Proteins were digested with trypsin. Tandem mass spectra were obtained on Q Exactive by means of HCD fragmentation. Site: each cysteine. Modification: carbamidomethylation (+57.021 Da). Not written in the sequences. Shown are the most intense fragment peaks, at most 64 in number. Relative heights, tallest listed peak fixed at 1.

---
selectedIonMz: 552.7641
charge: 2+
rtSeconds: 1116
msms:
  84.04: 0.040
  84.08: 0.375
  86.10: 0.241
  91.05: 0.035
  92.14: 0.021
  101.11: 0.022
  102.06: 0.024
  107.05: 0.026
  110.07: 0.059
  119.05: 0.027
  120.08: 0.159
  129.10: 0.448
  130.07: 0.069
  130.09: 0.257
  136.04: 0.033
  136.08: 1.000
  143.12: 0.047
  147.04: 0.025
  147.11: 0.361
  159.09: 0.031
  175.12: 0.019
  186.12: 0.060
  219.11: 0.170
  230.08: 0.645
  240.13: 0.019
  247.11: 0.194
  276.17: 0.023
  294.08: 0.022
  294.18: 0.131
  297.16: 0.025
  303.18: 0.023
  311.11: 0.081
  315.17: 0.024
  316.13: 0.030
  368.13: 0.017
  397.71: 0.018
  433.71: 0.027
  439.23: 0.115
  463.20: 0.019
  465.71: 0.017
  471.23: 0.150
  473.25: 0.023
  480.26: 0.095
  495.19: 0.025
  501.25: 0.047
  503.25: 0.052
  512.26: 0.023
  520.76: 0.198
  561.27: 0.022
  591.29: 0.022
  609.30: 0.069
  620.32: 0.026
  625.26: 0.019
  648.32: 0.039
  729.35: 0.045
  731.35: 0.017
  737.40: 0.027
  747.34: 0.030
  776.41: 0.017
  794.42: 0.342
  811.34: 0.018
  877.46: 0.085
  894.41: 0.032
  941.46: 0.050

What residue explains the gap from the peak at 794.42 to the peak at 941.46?
The match is methionine (M) with oxidation: gap 147.04, residue mass 147.04.

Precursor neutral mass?
Computed: 1103.514 Da. Method: (m/z − 1.00728) × 2.

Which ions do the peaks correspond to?
84.04 imm. E-H2O | 84.08 imm. K-NH3 | 101.11 imm. K | 102.06 imm. E | 120.08 imm. F | 129.10 y1-H2O | 130.09 y1-NH3 | 136.08 imm. Y | 147.11 y1 | 159.09 imm. W | 186.12 int. GK | 247.11 b2-CH4SO | 276.17 y2-H2O | 294.18 y2 | 297.16 int. GKE-H2O | 311.11 b2 | 315.17 int. GKE | 316.13 int. EW | 368.13 b3 | 397.71 y6++ | 439.23 y7-CH4SO++ | 463.20 int. EWF | 471.23 y7++ | 480.26 y3 | 501.25 int. GKEW | 520.76 precursor-CH4SO++ | 561.27 b5-CH4SO | 591.29 y4-H2O | 609.30 y4 | 625.26 b5 | 737.40 y5 | 747.34 b6-CH4SO | 776.41 y6-H2O | 794.42 y6 | 811.34 b6 | 877.46 y7-CH4SO | 894.41 b7-CH4SO | 941.46 y7

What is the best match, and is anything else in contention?
YM[Oxidation]GKEWFK - 99%

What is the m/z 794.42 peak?
m/z 794.42 is identified as y6, representing the last 6 residues (GKEWFK), charge 1+.

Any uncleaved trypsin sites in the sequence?
1 found, after K4.

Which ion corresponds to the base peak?
Peak at m/z 136.08, assigned imm. Y: the immonium ion of tyrosine.